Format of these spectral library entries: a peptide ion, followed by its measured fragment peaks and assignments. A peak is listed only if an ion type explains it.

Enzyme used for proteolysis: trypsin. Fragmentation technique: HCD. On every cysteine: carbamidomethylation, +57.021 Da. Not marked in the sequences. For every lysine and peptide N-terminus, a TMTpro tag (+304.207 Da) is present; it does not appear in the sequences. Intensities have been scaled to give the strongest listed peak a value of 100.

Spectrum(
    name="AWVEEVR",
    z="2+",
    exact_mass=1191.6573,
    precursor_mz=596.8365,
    mz=[919.485, 817.420, 790.442, 661.400, 631.343, 562.331, 403.230, 376.252, 358.161, 348.257, 305.215, 274.187, 259.093, 257.161, 175.119, 159.092, 158.093, 112.087, 102.055],
    intensity=[25, 12, 30, 26, 8, 32, 22, 31, 7, 8, 21, 100, 7, 14, 92, 12, 19, 11, 17],
    ion=["b5+", "y6+", "b4+", "b3+", "y5+", "b2+", "y3+", "b1+", "internal-VEE", "a1+", "cleaved tag", "y2+", "internal-EE", "y2-NH3+", "y1+", "W immonium", "y1-NH3+", "R-NH3 immonium", "E immonium"]
)
Chance of being right: 0.99